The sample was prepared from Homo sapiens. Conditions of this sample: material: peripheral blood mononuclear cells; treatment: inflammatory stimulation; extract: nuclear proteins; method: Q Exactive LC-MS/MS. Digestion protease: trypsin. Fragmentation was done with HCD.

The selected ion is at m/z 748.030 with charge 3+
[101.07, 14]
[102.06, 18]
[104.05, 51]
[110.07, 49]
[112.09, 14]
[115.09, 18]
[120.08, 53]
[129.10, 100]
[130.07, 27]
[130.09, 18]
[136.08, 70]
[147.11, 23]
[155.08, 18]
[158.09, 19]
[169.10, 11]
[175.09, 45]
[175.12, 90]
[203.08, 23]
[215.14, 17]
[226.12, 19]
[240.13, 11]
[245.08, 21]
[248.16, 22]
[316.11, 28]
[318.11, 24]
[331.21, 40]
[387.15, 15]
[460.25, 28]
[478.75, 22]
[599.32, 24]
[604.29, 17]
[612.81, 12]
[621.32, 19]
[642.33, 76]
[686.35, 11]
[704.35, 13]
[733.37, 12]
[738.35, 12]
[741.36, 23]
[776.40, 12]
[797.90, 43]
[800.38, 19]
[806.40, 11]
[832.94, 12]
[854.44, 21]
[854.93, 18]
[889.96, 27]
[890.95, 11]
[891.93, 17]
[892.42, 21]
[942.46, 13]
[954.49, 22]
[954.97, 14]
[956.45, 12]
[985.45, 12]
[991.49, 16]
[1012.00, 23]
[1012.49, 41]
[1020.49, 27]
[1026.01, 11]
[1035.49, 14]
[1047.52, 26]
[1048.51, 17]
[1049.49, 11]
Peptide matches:
  MADEAILQERERGGPEEGVR (90%)
Elemental formula: C91H152N30O34S
Calculated monoisotopic mass: 2241.0808 Da
Matched intensity: 57%
Bond coverage: 11 of 19
Organism: Homo sapiens
Observed mass: 2241.068 Da
Stretches of unproven order: E4-I6, L7-E9, R10-E11, P15-E16, G18-V19
Peak annotations: 101.07 [imm Q], 102.06 [imm E], 104.05 [imm M], 112.09 [imm R-17], 155.08 [int(GP)], 158.09 [y1-17], 175.09 [a2], 175.12 [y1], 203.08 [b2], 245.08 [int(DE)], 316.11 [int(ADE)], 318.11 [b3], 331.21 [y3], 387.15 [int(ADEA)], 460.25 [y4], 478.75 [y9^2], 612.81 [y11-17^2], 621.32 [y11^2], 642.33 [y17^3], 686.35 [y6], 704.35 [y19^3], 741.36 [b13-18^2], 797.90 [y14-17^2], 800.38 [y8], 806.40 [y14^2], 854.44 [y15-17^2], 889.96 [y16-17^2], 891.93 [b16^2], 954.49 [y17-17^2], 956.45 [b17^2], 1012.00 [y18-17^2], 1012.49 [y18-17^2 iso1], 1020.49 [y18^2], 1047.52 [y19-17^2]